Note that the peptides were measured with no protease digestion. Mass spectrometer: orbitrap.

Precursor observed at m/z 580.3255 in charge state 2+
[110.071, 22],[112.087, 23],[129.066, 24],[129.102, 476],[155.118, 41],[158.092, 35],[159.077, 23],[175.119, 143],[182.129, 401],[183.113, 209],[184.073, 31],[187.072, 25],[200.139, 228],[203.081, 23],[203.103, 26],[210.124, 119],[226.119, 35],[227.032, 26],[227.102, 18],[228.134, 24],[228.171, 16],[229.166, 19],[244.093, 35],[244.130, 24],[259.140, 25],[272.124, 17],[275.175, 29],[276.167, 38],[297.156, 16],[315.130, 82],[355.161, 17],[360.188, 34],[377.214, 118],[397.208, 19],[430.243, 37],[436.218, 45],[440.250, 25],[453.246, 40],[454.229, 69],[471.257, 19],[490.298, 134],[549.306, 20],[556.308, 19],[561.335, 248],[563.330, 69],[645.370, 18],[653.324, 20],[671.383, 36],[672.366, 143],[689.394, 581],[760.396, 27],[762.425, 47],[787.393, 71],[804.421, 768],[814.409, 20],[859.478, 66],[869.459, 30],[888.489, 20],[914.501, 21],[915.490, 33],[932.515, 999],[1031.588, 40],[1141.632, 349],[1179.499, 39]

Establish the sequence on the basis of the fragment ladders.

The precursor sits at m/z 580.3255 with charge 2+, so the neutral mass is 1158.636 Da.

Here is the y series, read from the C-terminus and starting from water plus a proton (19.018):
y1 175.119: +156.101 = R
y2 276.167: +101.048 = T
y3 377.214: +101.047 = T
y4 490.298: +113.084 = L/I
y5 561.335: +71.037 = A
y6 689.394: +128.059 = Q
y7 804.421: +115.027 = D
y8 932.515: +128.094 = K
y9 1031.588: +99.073 = V
Step from the last y ion to MH+: 128.06 = Q

b series, N-terminal end first, starting from the mass of a proton (1.007):
b2 228.134: +227.127 = possibly A + R, or L/I + N, or Q + V
b4 471.257: +243.123 = possibly D + K, or R + S

For the matched peptide, QVKDQAITTR, the calculated mass is 1158.636 Da. These steps cannot tell L from I.

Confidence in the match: confident
Fragment annotation:
| m/z | ion |
|---|---|
| 175.119 | y1 |
| 276.167 | y2 |
| 377.214 | y3 |
| 490.298 | y4 |
| 561.335 | y5 |
| 689.394 | y6 |
| 804.421 | y7 |
| 932.515 | y8 |
| 1031.588 | y9 |
| 228.134 | b2 |
| 471.257 | b4 |
| 158.092 | y1-NH3 |
| 259.140 | y2-NH3 |
| 360.188 | y3-NH3 |
| 671.383 | y6-H2O |
| 672.366 | y6-NH3 |
| 787.393 | y7-NH3 |
| 914.501 | y8-H2O |
| 915.490 | y8-NH3 |
| 210.124 | b2-H2O |
| 453.246 | b4-H2O |
| 454.229 | b4-NH3 |
| 653.324 | b6-NH3 |
| 200.139 | a2 |
| 203.103 | internal-TT |
| 228.171 | internal-VK |
| 244.093 | internal-DQ |
| 244.130 | internal-KD |
| 315.130 | internal-DQA |
| 112.087 | immonium R-NH3 |